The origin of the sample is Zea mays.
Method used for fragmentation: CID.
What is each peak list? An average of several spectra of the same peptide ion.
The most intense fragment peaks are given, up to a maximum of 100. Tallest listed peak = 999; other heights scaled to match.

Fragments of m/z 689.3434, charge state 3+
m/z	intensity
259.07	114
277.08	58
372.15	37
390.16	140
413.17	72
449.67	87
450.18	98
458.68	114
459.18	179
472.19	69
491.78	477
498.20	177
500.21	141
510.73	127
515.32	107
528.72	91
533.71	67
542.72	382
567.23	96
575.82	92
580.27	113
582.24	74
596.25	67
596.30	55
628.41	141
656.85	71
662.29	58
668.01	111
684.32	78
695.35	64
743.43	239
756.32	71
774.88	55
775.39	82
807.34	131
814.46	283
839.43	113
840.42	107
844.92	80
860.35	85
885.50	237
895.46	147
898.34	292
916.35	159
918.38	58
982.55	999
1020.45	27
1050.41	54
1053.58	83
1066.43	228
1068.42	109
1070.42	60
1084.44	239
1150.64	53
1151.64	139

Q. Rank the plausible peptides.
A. EM(ox)IQTHC(cam)PAPAADIQVLR - very high

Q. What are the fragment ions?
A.
259.07 b2-H2O
277.08 b2
372.15 b3-H2O
390.16 b3
449.67 b7-H2O^2+
450.18 b7-H2O^2+ M+1
458.68 b7^2+
491.78 y9^2+
498.20 b8-H2O^2+
500.21 b4-H2O
515.32 y4
533.71 b9-H2O^2+
542.72 b9^2+
575.82 y11^2+
582.24 b10-H2O^2+
628.41 y5
662.29 b12^2+
668.01 prec-CH4SO^3+
743.43 y6
756.32 b6
774.88 y14^2+
775.39 y14^2+ M+1
814.46 y7
885.50 y8
895.46 y16^2+
898.34 b7-H2O
916.35 b7
982.55 y9
1020.45 b9-CH4SO
1053.58 y10
1066.43 b9-H2O
1084.44 b9
1150.64 y11

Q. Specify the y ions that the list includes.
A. y4, y5, y6, y7, y8, y9, y10, y11, y14 and y16.

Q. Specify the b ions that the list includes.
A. b2, b3, b6, b7, b9 and b12.

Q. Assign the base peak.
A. The m/z 982.55 peak is y9, meaning the last 9 residues (PAADIQVLR), charge 1+.

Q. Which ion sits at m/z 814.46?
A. The ion observed at m/z 814.46 is y7. It represents the last 7 residues (ADIQVLR), charge 1+.